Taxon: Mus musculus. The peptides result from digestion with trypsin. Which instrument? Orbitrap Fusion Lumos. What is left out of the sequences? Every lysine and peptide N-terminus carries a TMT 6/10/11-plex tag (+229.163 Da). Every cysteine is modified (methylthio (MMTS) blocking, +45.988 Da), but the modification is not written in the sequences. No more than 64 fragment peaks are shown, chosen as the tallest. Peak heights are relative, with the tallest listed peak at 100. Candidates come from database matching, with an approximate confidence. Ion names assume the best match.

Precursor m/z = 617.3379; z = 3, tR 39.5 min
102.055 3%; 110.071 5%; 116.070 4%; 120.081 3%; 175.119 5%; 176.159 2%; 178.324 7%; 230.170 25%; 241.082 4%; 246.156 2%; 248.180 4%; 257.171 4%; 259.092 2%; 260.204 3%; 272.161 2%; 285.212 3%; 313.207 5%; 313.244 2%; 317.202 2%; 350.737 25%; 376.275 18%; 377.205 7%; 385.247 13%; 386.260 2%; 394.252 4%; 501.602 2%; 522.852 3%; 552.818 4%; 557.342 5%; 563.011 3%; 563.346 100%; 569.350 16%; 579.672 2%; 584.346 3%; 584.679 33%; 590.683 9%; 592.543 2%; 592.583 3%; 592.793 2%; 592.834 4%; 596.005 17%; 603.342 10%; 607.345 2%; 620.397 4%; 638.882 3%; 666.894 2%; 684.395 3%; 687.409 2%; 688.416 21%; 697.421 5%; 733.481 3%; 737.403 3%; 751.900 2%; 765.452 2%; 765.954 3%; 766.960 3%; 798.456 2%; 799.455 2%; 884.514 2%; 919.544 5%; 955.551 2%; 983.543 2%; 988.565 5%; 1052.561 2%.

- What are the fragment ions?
  precursor-98^3 = 584.68, y4^2 = 350.74, tag ion = 230.17, y11-98^2 = 688.42, precursor-64^3 = 596.01, y5-98^2 = 385.25, b1 = 377.21, y1 = 175.12, b7-64 = 919.54, b4-64 = 620.40, b4 = 684.40, y11^2 = 737.40, b5-64 = 733.48, PPLIAD internal = 607.35, y7-98 = 955.55, b8-98 = 1052.56, y2 = 246.16, y6-98 = 884.51, b7 = 983.54

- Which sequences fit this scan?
    M(+15.99)PPLIADS(+79.97)PKAR (prob. 99%)

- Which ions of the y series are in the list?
  y1, y2, y4 and y11.